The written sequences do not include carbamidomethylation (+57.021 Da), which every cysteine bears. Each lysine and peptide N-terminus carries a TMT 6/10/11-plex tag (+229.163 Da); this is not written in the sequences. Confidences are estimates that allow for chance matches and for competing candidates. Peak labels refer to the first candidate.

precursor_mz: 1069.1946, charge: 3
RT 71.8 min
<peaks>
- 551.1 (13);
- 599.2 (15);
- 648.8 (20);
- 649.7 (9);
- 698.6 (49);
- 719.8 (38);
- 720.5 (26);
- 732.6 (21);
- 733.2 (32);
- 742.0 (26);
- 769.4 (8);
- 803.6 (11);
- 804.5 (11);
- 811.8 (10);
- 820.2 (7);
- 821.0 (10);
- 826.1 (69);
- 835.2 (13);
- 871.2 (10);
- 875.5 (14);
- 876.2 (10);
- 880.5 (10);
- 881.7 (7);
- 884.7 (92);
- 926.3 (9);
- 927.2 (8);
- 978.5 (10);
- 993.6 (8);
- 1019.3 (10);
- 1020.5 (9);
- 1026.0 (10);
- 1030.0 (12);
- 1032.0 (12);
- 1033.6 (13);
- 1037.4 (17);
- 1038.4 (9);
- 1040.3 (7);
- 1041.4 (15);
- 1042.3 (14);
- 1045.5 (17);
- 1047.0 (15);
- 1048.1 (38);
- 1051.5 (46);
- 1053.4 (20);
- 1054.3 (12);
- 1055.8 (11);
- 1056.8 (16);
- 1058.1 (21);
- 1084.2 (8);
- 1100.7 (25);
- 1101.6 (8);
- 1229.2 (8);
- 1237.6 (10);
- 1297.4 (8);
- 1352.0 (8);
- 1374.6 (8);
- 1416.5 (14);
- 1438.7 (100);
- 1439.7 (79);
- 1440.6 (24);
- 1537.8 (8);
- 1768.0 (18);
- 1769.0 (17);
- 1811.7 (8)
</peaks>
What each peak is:
551.1 b8 2+
648.8 b10 2+
698.6 b11 2+
719.8 y10 2+
733.2 b12-H2O 2+
742.0 b12 2+
769.4 y11 2+
826.1 b13-H2O 2+
835.2 b13 2+
875.5 b14-H2O 2+
880.5 b6
884.7 b14 2+
1053.4 y16 2+ or b17-H2O 2+
1100.7 b8
1101.6 b8 isotope
1352.0 b22 2+
1438.7 y10
1439.7 y10 isotope
1537.8 y11
1768.0 b14
1769.0 b14 isotope
Match: VAVHEDGYPVVSWVPEEGEM(+15.99)MDQK, probability 0.60; VAVHEDGYPVVSWVPEEGEMM(+15.99)DQK, probability 0.30
Positional isomers that this scan does not fully resolve.
From protein: Sodium- and chloride-dependent betaine transporter (Slc6a12, P31651); Protein positions: 5-28; Protein's organism: Mus musculus

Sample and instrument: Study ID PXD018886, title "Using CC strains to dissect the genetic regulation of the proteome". The material is from Mus musculus. Liver lysed in urea/EPPS, reduced, alkylated, Lys-C/trypsin digested, TMT11plex labelled with pooled reference channel, basic pH reversed-phase fractionation (12 of 24 fractions), nanoLC on Accucore C18, Orbitrap Fusion Lumos SPS-MS3. Sample details: material: liver; strain: Collaborative Cross inbred strains (mixed); mixed: 10 Collaborative Cross mice of both sexes plus pooled reference channel. Digestion: trypsin. Instrument: Orbitrap Fusion Lumos, CID. Low-resolution MS/MS; allow 0.5 m/z on fragment masses.